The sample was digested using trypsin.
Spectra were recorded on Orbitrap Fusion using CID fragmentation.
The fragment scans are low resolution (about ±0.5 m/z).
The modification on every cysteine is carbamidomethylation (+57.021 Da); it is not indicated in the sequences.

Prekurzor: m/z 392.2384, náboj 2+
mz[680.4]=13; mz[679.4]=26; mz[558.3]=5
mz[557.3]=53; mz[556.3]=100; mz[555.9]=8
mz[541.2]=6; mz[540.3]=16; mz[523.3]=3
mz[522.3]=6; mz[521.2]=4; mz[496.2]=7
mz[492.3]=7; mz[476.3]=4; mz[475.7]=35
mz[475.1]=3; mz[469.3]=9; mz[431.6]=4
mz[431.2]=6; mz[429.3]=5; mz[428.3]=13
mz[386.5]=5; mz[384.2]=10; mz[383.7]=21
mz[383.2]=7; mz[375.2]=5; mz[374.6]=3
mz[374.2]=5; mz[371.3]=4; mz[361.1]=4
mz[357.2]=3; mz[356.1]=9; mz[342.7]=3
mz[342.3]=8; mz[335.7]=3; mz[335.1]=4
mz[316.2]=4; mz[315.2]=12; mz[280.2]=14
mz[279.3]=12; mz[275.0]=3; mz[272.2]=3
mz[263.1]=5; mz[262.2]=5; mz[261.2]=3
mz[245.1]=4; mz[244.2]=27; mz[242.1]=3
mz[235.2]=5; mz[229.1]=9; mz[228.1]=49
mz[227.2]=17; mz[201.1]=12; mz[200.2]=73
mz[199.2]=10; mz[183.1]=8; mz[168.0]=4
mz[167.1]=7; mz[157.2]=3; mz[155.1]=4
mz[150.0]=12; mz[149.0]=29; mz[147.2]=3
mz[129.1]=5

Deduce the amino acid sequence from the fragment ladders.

At charge 2+, a precursor m/z of 392.2384 gives a neutral mass of 782.462 Da.

y ladder, read from the C-terminal end, beginning with water plus a proton (19.018):
y1 147.2: +128.2 = K/Q
y2 244.2: +97.0 = P
y3 315.2: +71.0 = A
y4 428.3: +113.1 = L/I
y5 556.3: +128.0 = K/Q
How far from the last y ion to MH+? 227.2 = perhaps A + R, or K/Q + V, or L/I + N (order unknown)

For the b series, read from the N-terminus and start from a proton (1.007):
b2 228.1: +227.1 = perhaps A + R, or K/Q + V, or L/I + N (order unknown)
b3 356.1: +128.0 = K/Q
b4 469.3: +113.2 = L/I
b5 540.3: +71.0 = A
What remains between the final b ion and the whole peptide (MH+, less water)? 225.2 = perhaps K/Q + P (order unknown)

That gives (227.1 Da)(K/Q)LAP(K/Q); these steps do not settle the rest. I and L are not distinguished.

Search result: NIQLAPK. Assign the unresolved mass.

227.1 = NI (calculated 227.127)
Calculated mass 782.465 Da; observed 782.462 Da.

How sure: 0.99
Peak labels:
| m/z | ion |
|---|---|
| 129.1 | y1-H2O |
| 147.2 | y1 |
| 200.2 | a2 |
| 227.2 | y2-NH3 |
| 228.1 | b2 |
| 244.2 | y2 |
| 315.2 | y3 |
| 356.1 | b3 |
| 428.3 | y4 |
| 469.3 | b4 |
| 522.3 | b5-H2O |
| 540.3 | b5 |
| 541.2 | b5 13C |
| 556.3 | y5 |